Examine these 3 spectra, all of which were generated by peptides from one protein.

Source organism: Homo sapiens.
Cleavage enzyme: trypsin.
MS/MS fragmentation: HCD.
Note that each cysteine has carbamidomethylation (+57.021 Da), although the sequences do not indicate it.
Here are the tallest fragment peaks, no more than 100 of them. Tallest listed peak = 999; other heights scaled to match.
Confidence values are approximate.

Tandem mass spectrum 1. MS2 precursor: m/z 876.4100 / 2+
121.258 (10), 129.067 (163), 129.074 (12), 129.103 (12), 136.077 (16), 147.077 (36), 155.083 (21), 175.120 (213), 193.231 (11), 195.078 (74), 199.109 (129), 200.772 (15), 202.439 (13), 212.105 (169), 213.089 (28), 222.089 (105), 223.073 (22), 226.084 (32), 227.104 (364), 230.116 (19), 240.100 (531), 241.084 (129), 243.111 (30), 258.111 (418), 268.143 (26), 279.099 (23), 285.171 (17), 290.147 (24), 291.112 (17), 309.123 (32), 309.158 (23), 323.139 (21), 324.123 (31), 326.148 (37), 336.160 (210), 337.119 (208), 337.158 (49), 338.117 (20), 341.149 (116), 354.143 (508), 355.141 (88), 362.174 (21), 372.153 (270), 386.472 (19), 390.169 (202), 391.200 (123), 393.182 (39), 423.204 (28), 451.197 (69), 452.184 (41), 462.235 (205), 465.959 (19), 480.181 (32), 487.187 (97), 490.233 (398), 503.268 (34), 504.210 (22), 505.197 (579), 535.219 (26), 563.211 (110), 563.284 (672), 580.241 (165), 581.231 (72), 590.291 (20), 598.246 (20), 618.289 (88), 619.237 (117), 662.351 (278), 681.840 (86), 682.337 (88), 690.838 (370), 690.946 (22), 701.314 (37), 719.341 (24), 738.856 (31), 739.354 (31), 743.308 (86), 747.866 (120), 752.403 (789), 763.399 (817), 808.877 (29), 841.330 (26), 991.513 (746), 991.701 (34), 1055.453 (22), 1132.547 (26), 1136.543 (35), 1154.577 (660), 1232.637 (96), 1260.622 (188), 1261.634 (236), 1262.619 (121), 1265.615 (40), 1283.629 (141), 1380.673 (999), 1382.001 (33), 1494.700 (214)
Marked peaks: y1 +R 175.12 | y2 +D 290.15 | y3 +T 391.20 | y4 +A 462.24 | y5 +T 563.28 | y6 +V 662.35 | y7 +T 763.40 | y9 +N(deam)I 991.51 | y10 +Y 1154.58 | y11 +E 1283.63 | y12 +P 1380.67 | y12 2+ 690.84 | y13 2+ +N 747.87 | b2 +EQ 258.11 | b3 +N 372.15 | b5 +PE 598.25 | y11-H2O 1265.62 | y12-H2O 2+ 681.84 | y13-H2O 2+ 738.86 | y13-NH3 2+ 739.35 | b2-H2O 240.10 | b2-NH3 241.08 | b3-H2O 354.14 | b4-H2O 451.20 | b4-NH3 452.18 | b5-H2O 580.24 | b5-NH3 581.23 | b6-H2O 743.31 | a2 230.12 | PE-CO internal 199.11 | NP internal 212.11 | PE internal 227.10 | QN internal 243.11 | YN(deam) internal 279.10 | NPE-H2O internal 323.14 | NPE internal 341.15 | PEY internal 390.17 | NPEY internal 504.21 | PEYN(deam) internal 505.20 | imm Y 136.08 | y12-H2O 2+ M+1 682.34
Top candidate: EQNPEYN(deam)ITVTATDR, firm, 99%

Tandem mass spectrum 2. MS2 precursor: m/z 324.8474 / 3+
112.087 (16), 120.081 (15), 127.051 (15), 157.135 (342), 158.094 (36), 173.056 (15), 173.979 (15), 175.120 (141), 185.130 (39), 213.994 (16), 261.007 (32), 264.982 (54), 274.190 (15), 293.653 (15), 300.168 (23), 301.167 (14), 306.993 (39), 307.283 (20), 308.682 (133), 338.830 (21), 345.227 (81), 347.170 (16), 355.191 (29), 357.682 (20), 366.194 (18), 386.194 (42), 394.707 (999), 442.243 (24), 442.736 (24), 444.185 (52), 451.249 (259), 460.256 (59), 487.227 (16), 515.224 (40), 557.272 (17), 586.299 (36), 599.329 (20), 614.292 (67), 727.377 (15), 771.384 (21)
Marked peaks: y1 +R 175.12 | y2 +V 274.19 | y3 +A 345.23 | y4 +D 460.26 | y5 2+ +R 308.68 | y6 2+ +D 366.19 | y7 2+ +G 394.71 | y8 2+ +L 451.25 | y8 3+ 301.17 | b2 +AL 185.13 | y1-NH3 158.09 | y4-H2O 442.24 | y5-NH3 599.33 | y5-NH3 2+ 300.17 | y6-NH3 2+ 357.68 | y7-NH3 771.38 | y7-NH3 2+ 386.19 | y8-NH3 2+ 442.74 | a2 157.14 | GD internal 173.06 | GDRD internal 444.19 | imm R-NH3 112.09
Top candidate: ALGDRDAVR, firm, 99%

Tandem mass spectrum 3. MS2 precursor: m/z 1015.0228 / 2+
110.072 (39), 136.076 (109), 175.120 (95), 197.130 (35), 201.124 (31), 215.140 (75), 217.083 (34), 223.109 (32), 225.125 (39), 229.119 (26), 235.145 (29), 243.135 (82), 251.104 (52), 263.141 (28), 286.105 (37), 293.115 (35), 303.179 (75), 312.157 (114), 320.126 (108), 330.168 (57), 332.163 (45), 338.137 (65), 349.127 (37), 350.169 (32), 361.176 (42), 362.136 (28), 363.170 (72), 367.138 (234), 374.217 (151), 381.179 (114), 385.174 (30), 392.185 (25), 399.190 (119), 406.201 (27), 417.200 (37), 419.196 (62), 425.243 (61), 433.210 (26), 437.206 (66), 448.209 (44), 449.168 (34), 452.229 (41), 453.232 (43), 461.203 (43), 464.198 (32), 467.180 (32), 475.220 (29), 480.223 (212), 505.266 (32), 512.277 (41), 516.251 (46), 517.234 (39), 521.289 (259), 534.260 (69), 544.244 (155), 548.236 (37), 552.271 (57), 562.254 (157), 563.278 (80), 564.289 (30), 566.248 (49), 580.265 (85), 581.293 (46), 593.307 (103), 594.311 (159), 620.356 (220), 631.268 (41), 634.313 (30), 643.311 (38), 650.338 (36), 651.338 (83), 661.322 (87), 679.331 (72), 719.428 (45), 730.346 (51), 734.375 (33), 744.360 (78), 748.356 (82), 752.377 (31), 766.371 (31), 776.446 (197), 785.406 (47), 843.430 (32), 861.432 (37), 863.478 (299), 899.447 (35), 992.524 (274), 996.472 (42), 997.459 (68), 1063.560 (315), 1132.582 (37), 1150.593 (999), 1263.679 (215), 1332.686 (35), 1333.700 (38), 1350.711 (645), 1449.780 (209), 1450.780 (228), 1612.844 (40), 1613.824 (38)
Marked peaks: y1 +R 175.12 | y2 +Q 303.18 | y3 +A 374.22 | y4 +F 521.29 | y5 +V 620.36 | y6 +V 719.43 | y7 +G 776.45 | y8 +S 863.48 | y9 +E 992.52 | y10 +A 1063.56 | y11 +S 1150.59 | y12 +I 1263.68 | y13 +S 1350.71 | y14 +V 1449.78 | y15 +Y 1612.84 | b2 +EL 243.14 | b3 +S 330.17 | b4 +S 417.20 | b5 +Y 580.27 | b6 +V 679.33 | b7 +S 766.37 | y11-H2O 1132.58 | b2-H2O 225.13 | b3-H2O 312.16 | b4-H2O 399.19 | b5-H2O 562.25 | b6-H2O 661.32 | b7-H2O 748.36 | a2 215.14 | a5 552.27 | a6 651.34 | LS internal 201.12 | ES internal 217.08 | SY-CO internal 223.11 | YV-CO internal 235.15 | SY internal 251.10 | YV internal 263.14 | SSY-H2O internal 320.13 | SSY internal 338.14 | SSYV internal 437.21 | imm Y 136.08 | y14 M+1 1450.78
Top candidate: ELSSYVSISAESGVVFAQR, firm, 99%

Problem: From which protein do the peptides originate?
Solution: Protocadherin gamma-B4 (PCDHGB4, Q9UN71).

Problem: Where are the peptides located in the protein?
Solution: EQNPEYNITVTATDR (411-425), ELSSYVSISAESGVVFAQR (498-516), ALGDRDAVR (629-637).

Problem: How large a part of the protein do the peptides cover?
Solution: A total of 43 of 923 residues (5%).